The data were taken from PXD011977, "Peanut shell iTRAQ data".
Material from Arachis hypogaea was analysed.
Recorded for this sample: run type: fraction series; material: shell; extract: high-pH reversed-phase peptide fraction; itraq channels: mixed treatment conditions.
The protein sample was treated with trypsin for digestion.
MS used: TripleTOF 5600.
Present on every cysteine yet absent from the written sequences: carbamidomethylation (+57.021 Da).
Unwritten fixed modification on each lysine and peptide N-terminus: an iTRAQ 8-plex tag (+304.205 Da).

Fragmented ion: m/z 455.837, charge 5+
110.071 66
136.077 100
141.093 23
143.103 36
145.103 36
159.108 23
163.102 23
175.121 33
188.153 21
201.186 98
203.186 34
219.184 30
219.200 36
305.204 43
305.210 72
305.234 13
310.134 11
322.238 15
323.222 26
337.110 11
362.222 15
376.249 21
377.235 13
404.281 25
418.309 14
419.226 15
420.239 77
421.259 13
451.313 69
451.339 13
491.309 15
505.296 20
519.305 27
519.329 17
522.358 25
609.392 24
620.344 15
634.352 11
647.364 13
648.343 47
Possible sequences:
  DVEVAEQGQGGEYSAK - 90%
PTMs: only the fixed ones
Molecular formula: C83[13C]14H155N25[15N]2O35
Theoretical neutral mass: 2274.1589 Da
Explained intensity: 38%
Order not fixed by the main ion series: V4-Y13
Marked peaks: 451.313 [y1], 522.358 [y2], 609.392 [y3], 420.239 [b1], 519.305 [b2], 648.343 [b3], 491.309 [a2], 620.344 [a3], 136.077 [imm. Y], 305.210 [tag ion]